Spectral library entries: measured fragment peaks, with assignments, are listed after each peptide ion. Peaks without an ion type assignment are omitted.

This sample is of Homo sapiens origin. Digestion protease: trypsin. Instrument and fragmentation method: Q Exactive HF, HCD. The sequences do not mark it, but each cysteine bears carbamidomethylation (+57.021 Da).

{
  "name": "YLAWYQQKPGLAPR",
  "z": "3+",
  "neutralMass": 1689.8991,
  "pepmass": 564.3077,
  "peakList": [[136.075, 100, "imm Y"], [159.091, 21, "imm W"], [175.118, 11, "y1"], [230.129, 9, "int(AW-28)"], [249.159, 59, "a2"], [257.159, 5, "y5^2"], [258.122, 21, "int(AW)"], [272.170, 7, "y2"], [277.154, 23, "b2"], [292.128, 10, "int(YQ)"], [343.205, 7, "y3"], [348.188, 6, "b3"], [421.186, 6, "int(AWY)"], [489.281, 11, "y9-17^2"], [513.312, 5, "y5"], [579.323, 17, "y10^2"], [610.364, 77, "y6"], [672.364, 8, "y11^2"], [707.880, 16, "y12^2"], [738.461, 18, "y7"], [866.517, 18, "y8"], [994.574, 14, "y9"], [1157.635, 9, "y10"]]
}
Certainty: near certain

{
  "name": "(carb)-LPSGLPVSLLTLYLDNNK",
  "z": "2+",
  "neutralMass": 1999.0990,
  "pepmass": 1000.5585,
  "peakList": [[129.102, 11, "a1"], [136.075, 5, "imm Y"], [157.096, 7, "b1"], [169.133, 10, "int(PV-28)"], [185.091, 12, "int(PS)"], [197.128, 8, "int(PV)"], [224.102, 35, "int(PSG-18)"], [242.112, 58, "int(PSG)"], [261.154, 5, "y2"], [284.160, 8, "int(PVS)"], [355.196, 70, "int(PSGL)"], [375.197, 12, "y3"], [380.190, 21, "b4-18"], [397.243, 9, "int(LPVS)"], [398.202, 11, "b4"], [452.250, 5, "int(PSGLP)"], [490.223, 16, "y4"], [510.328, 11, "int(PVSLL)"], [551.317, 11, "int(PSGLPV)"], [603.308, 17, "y5"], [611.372, 6, "int(PVSLLT)"], [638.348, 5, "y11-18^2"], [745.419, 6, "y13^2"], [766.369, 29, "y6"], [879.451, 16, "y7"], [922.514, 11, "y17^2"], [980.501, 25, "y8"], [1093.585, 19, "y9"], [1206.663, 11, "y10"], [1293.700, 25, "y11"], [1392.778, 5, "y12"], [1471.820, 5, "y13-18"], [1472.801, 11, "y13-17"], [1489.820, 100, "y13"]]
}
Certainty: very likely